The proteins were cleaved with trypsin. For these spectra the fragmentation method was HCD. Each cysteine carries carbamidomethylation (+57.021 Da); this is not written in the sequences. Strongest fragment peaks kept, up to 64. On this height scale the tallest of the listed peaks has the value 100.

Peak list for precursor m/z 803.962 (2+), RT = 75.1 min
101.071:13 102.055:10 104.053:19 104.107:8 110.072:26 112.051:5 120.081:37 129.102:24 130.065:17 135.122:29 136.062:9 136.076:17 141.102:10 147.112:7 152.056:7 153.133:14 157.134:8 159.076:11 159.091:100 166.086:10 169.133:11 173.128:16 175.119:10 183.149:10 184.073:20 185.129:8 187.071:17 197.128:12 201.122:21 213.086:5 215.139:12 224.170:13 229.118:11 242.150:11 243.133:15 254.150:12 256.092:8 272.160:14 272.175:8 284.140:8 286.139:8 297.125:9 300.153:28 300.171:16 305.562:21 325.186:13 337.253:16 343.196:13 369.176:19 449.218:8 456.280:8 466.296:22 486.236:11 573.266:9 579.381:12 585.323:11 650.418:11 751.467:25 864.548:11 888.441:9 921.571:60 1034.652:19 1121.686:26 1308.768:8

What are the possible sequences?
ADIWSLGITAIELAK[+6.0201] [99%]

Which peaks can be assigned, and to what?
y1 +K[+6.0201] = 153.133 | y2 +A = 224.170 | y3 +L = 337.253 | y4 +E = 466.296 | y5 +I = 579.381 | y6 +A = 650.418 | y7 +T = 751.467 | y8 +I = 864.548 | y9 +G = 921.571 | y10 +L = 1034.652 | y11 +S = 1121.686 | b2 +AD = 187.071 | b3 +I = 300.153 | b4 +W = 486.236 | b5 +S = 573.266 | y1-H2O = 135.122 | a2 = 159.076 | a3 = 272.160 | int(AI-CO) = 157.134 | int(SL-CO) = 173.128 | int(AI) = 185.129 | int(IT-H2O) = 197.128 | int(SL) = 201.122 | int(IT) = 215.139 | int(DI) = 229.118 | int(IE) = 243.133 | int(IW-CO) = 272.175 | int(IW) = 300.171 | int(GITA) = 343.196 | immonium E = 102.055 | immonium W = 159.091

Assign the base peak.
m/z 159.091 corresponds to immonium W, i.e. the immonium ion of tryptophan.